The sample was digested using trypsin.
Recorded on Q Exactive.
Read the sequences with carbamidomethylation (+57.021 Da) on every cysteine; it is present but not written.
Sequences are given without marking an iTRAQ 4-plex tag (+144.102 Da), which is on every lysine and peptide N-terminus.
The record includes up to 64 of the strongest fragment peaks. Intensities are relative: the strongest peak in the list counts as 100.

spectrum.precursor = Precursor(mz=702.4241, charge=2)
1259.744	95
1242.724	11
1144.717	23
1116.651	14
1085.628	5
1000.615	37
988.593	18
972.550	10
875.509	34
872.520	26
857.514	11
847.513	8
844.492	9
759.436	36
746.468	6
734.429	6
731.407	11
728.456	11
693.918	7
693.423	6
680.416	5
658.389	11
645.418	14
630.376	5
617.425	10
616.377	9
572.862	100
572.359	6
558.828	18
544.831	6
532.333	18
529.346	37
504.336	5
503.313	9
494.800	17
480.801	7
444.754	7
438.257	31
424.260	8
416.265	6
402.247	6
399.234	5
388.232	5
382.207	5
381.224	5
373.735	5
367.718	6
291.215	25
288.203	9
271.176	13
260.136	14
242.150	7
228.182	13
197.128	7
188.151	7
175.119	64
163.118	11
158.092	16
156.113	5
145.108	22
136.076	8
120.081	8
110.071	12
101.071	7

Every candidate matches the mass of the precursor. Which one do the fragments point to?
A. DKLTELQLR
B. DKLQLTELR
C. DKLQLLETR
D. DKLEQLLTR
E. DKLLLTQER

A, i.e. DKLTELQLR.

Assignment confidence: firm, 99%
Peaks accounted for: 572.862 y8++, 175.119 y1, 529.346 y4, 759.436 y6, 875.509 b5, 438.257 b5++, 872.520 y7, 1144.717 y8, 145.108 intact tag, 532.333 b2, 988.593 b6, 558.828 b7++, 494.800 b6++, 158.092 y1-NH3, 645.418 b3, 1116.651 b7, 260.136 b1, 271.176 y2-NH3, 728.456 b4-H2O, 658.389 y5, 617.425 a3, 616.377 int. KLTE, 288.203 y2, 847.513 a5, 242.150 int. LQ, 693.918 precursor-NH3++, 101.071 imm(Q), 746.468 b4, 416.265 y3, 693.423 precursor-H2O++, 399.234 y3-NH3, 373.735 b4++, 504.336 a2